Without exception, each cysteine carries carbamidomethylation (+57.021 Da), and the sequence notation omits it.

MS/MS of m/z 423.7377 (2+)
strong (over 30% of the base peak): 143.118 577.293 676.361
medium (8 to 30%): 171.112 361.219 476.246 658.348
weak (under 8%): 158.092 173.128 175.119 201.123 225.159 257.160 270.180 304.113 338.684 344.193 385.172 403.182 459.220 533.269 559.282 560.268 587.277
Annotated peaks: y1 at 175.12, y3 at 361.22, y4 at 476.25, y5 at 577.29, y6 at 676.36, y6^2 at 338.68, b2 at 171.11, b3 at 270.18, y1-17 at 158.09, y2-17 at 257.16, y3-17 at 344.19, y4-17 at 459.22, y5-18 at 559.28, y5-17 at 560.27, y6-18 at 658.35, a2 at 143.12, internal VT-28 at 173.13, internal VT at 201.12, internal TDS at 304.11, internal VTDS at 403.18
Top candidate: GIVTDSVR - firm
Elemental formula: C35H63N11O13; Calculated mass: 845.4607 Da; Error: +0.2 ppm; Explained intensity: 98%; Cleavages seen: 5 of 7; Organism: Homo sapiens; Stretches of unproven order: G1-I2, S6-V7

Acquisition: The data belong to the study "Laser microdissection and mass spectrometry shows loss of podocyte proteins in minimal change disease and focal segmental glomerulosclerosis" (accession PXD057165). Taxon: Homo sapiens. Recorded for this sample: material: kidney glomeruli (laser-microdissected, FFPE biopsy); clinical group: membranous nephropathy. Digestion enzyme: trypsin. MS instrument: Q Exactive.